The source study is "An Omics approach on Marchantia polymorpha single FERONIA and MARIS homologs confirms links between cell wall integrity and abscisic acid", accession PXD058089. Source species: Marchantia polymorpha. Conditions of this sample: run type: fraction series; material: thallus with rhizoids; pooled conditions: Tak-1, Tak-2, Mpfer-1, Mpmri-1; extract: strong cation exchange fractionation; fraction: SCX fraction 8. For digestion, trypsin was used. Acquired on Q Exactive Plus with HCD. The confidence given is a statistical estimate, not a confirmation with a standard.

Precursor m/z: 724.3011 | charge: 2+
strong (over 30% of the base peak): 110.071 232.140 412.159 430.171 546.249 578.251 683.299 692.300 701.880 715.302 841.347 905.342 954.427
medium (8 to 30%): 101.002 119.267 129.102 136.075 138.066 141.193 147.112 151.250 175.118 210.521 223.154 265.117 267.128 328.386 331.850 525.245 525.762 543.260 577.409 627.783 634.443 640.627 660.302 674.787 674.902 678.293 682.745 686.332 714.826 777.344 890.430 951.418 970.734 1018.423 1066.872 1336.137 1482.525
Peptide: EYHIYM[Oxidation]TM[Oxidation]DGR 98%
Modifications: oxidation on M6 and oxidation on M8
Calculated monoisotopic mass: 1446.5908 Da
Precursor error: -2.2 ppm
Intensity explained: 58%
Residues the ladder does not order: E1-Y2, Y5-D9
Peaks accounted for:
110.071,imm(H)
136.075,imm(Y)
175.118,y1
232.140,y2
265.117,a2
412.159,b3-H2O
430.171,b3
525.245,b4-H2O
543.260,b4
546.249,y9-CH4SO++
578.251,y9++
692.300,precursor-CH4SO++
715.302,precursor-H2O++
841.347,y7-CH4SO
905.342,y7
954.427,y8-CH4SO
1018.423,y8